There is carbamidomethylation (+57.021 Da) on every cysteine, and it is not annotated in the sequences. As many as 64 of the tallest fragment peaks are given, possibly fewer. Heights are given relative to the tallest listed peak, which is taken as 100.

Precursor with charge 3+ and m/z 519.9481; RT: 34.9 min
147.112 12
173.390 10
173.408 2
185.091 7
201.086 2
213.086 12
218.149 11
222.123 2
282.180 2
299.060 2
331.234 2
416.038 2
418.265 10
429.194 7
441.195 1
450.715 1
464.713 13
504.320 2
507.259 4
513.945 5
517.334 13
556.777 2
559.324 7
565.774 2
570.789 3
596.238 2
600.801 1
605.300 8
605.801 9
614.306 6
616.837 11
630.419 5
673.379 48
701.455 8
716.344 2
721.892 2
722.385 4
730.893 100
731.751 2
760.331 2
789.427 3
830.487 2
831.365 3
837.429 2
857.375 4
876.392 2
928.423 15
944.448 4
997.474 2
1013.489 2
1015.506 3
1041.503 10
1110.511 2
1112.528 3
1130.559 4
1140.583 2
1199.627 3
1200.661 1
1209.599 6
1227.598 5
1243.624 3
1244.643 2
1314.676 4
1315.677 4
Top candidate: PDLDRMEAIVSLAK
Match confidence: confident, 99%
Modified residues: none | Calculated monoisotopic mass: 1556.8232 Da | Precursor error: -0.5 ppm | Intensity explained: 80% | Cleavages seen: 11 of 13 | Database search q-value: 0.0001 | From protein: Glycine--tRNA ligase (glyQS, A0A0D8FUN0) | Species: Ferrimicrobium acidiphilum | Neutral mass: 1556.822 Da | Residues whose order the peaks leave open: R5-E7
Identified fragments:
147.112  y1
218.149  y2
331.234  y3
418.265  y4
517.334  y5
630.419  y6
701.455  y7
559.324  y10 2+
616.837  y11 2+
673.379  y12 2+
730.893  y13 2+
213.086  b2
441.195  b4
857.375  b7
429.194  b7 2+
928.423  b8
464.713  b8 2+
1041.503  b9
1140.583  b10
570.789  b10 2+
1227.598  b11
614.306  b11 2+
721.892  y13-H2O 2+
722.385  y13-NH3 2+
1209.599  b11-H2O
605.300  b11-H2O 2+
185.091  a2
513.945  precursor-H2O 3+
201.086  internal EA
605.801  b11-H2O 2+ isotope

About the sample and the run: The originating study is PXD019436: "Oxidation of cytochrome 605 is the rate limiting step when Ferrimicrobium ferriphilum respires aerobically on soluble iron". Species of origin: Ferrimicrobium acidiphilum DSM 19497. Recorded for this sample: run type: fraction series; strain: DSM 19497; material: cells; fraction: basic reverse phase fraction 11. Protease for the digest: trypsin. Recorded with HCD fragmentation (instrument: Orbitrap Fusion).